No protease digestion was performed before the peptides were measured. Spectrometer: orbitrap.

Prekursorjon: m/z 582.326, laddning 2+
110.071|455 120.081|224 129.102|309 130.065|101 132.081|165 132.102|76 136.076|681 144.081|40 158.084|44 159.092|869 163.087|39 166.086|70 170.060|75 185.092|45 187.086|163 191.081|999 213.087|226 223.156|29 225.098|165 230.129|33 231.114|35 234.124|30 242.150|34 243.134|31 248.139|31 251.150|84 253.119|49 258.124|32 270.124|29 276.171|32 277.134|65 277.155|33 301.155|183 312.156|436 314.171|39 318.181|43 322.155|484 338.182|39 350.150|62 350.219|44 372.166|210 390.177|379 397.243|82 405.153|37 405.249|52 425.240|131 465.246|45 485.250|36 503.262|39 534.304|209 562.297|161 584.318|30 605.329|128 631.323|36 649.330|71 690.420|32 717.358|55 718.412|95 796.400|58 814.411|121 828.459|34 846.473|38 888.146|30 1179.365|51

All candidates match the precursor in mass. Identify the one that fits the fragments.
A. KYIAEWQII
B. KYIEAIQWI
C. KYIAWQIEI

Final answer: B, KYIEAIQWI. How many b and y ions does each candidate match? 3 for A, 6 for B and 2 for C.

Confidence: 99%
Identified fragments:
| m/z | ion |
|---|---|
| 132.102 | y1 |
| 318.181 | y2 |
| 405.249 | b3 |
| 605.329 | b5 |
| 718.412 | b6 |
| 846.473 | b7 |
| 828.459 | b7-H2O |
| 690.420 | a6 |
| 314.171 | internal-IEA |
| 136.076 | Y immonium |
| 159.092 | W immonium |